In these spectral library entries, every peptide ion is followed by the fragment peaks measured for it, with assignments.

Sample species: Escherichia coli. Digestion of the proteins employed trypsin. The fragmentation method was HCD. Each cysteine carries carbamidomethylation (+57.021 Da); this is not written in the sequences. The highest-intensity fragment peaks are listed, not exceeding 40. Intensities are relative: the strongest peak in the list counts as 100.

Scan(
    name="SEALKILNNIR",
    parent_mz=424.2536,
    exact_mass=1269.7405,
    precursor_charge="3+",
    mz=np.array([154.050, 155.117, 157.134, 171.077, 175.120, 183.114, 185.129, 186.191, 189.066, 189.087, 197.165, 217.082, 226.842, 240.136, 242.187, 251.122, 288.203, 310.884, 313.224, 369.143, 402.246, 410.027, 426.305, 427.263, 435.275, 435.778, 439.059, 494.256, 516.290, 519.032, 519.268, 527.841, 531.963, 549.972, 583.347, 629.373, 650.306, 716.344, 742.459, 870.550]),
    intensity=np.array([18, 10, 27, 23, 17, 7, 9, 6, 11, 86, 6, 37, 100, 7, 10, 11, 7, 9, 8, 7, 8, 13, 12, 7, 7, 47, 7, 7, 39, 9, 8, 19, 22, 8, 7, 75, 6, 13, 80, 28]),
    ann=["", "", "int. AL-CO", "", "y1", "", "int. AL", "", "", "a2", "", "b2", "", "", "int. LK", "", "y2", "", "int. ALK", "", "y3", "", "int. ALKI", "y7-NH3^2", "", "y7^2", "", "", "y4", "", "", "y9^2", "", "", "", "y5", "", "", "y6", "y7"]
)
ID confidence: 99%

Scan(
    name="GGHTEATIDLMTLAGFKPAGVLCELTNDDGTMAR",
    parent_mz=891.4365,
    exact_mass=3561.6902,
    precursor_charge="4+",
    mz=np.array([175.119, 185.165, 213.159, 215.139, 290.080, 428.037, 453.282, 498.245, 508.003, 525.278, 535.267, 605.282, 614.286, 650.293, 654.284, 657.375, 661.826, 728.408, 749.358, 765.319, 767.367, 840.424, 841.490, 879.363, 882.395, 963.381, 980.410, 995.481, 1034.532, 1059.526, 1076.503, 1091.078, 1093.495, 1126.526, 1209.559, 1222.539, 1227.571, 1346.648, 1382.568, 1411.691]),
    intensity=np.array([16, 36, 12, 14, 17, 16, 12, 11, 19, 24, 36, 27, 16, 33, 12, 13, 14, 12, 13, 34, 14, 17, 13, 64, 35, 12, 100, 38, 22, 14, 19, 17, 35, 21, 18, 22, 16, 12, 17, 16]),
    ann=["y1", "int. VL-CO", "int. VL", "int. TI", "int. CE", "", "", "b10^2", "", "", "y5", "b12-H2O^2", "b12^2", "y6", "b7", "", "b13-H2O^2", "", "b8-H2O", "y7", "b8", "", "", "y8", "b9", "y9-NH3", "y9", "b10", "b21^2", "", "y20^2", "b22^2", "y10", "b11", "b12-H2O", "y11", "b12", "", "y12", "b14"]
)
ID confidence: 90%